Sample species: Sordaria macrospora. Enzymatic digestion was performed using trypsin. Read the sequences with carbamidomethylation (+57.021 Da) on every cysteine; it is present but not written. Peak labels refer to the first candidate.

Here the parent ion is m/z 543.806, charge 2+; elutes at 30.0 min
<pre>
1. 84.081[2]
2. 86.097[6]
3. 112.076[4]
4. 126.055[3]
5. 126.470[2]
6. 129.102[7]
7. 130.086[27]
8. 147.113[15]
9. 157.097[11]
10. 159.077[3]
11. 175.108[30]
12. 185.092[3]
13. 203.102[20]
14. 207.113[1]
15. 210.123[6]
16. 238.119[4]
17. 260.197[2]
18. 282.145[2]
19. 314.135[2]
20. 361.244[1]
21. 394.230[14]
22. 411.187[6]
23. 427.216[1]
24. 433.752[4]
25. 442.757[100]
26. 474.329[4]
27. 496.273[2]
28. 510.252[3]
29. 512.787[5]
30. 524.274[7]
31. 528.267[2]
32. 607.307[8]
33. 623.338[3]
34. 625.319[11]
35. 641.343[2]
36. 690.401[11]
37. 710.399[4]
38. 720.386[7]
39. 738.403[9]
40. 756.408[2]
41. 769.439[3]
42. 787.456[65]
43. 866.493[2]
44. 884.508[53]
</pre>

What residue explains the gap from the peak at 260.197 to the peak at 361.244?
The spacing comes out at 101.047. That corresponds to threonine (T), residue mass 101.048.

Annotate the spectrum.
ion	m/z
y1 +K	147.11
y2 +I	260.20
y3 +T	361.24
y4 +L	474.33
y6 +SE	690.40
y7 +P	787.46
y7++	394.23
y8 +P	884.51
y8++	442.76
b2 +TT	203.10
y1-H2O	129.10
y1-NH3	130.09
y7-H2O	769.44
y8-H2O	866.49
y8-H2O++	433.75
b2-H2O	185.09
b3-H2O	282.15
a2	175.11
int PSE	314.14
int PPSE	411.19
int PSEL	427.22
int PPSEL	524.27
int PSELT	528.27
int PPSELT	625.32
immonium K-NH3	84.08
immonium L/I	86.10

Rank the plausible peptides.
TTPPSELTIK
ID confidence: 99%
Competing matches: none found

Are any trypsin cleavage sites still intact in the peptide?
None were missed.

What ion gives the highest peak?
At m/z 442.757: y8++, corresponding to the last 8 residues (PPSELTIK), charge 2+.

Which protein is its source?
Uncharacterized protein (SMACR_03336, A0A8S8ZG01), residues 836 to 845.

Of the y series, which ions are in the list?
y1, y2, y3, y4, y6, y7 and y8.